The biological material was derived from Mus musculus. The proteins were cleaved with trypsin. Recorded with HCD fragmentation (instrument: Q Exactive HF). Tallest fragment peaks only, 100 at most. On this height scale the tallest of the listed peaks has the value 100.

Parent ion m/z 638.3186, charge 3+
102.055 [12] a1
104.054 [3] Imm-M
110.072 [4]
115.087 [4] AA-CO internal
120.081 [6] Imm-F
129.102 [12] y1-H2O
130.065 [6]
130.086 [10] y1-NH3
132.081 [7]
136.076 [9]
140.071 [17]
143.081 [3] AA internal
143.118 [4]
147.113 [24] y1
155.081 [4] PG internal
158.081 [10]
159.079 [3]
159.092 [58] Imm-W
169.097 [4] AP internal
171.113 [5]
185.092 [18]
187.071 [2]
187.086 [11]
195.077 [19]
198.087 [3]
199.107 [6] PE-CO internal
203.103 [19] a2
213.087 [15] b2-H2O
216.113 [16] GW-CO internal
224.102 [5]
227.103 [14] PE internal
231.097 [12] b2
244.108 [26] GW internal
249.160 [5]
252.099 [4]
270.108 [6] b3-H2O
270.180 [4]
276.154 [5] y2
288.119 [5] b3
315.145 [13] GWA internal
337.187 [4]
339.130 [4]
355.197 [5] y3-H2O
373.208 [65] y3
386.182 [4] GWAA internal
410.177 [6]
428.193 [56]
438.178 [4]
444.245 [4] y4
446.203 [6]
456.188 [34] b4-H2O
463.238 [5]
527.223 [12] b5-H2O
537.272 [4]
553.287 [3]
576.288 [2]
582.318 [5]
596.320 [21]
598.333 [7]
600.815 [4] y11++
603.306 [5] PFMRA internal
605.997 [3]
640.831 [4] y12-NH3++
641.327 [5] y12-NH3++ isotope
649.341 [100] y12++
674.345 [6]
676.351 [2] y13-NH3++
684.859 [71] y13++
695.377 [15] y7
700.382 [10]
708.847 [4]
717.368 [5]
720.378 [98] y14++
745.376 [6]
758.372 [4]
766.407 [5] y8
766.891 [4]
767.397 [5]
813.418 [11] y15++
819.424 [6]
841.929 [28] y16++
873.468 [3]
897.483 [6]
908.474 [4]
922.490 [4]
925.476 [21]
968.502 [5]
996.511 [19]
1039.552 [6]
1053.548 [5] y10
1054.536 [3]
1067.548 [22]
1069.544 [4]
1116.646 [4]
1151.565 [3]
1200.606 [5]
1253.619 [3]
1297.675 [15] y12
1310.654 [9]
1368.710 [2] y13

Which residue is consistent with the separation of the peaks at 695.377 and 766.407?
Subtraction gives 71.030, which matches the residue mass of alanine (A) (71.037).

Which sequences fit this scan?
1. ETGWAAPFMRAPPGAPEK [almost certain]

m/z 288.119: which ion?
The m/z 288.119 peak is b3, meaning the first 3 residues (ETG), charge 1+.

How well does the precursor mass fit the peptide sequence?
The computed m/z is 638.3173; the error is therefore +2.0 ppm.

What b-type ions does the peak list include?
b2 and b3.

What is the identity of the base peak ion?
Ion: y12++. m/z: 649.341. Corresponds to the last 12 residues (PFMRAPPGAPEK), charge 2+.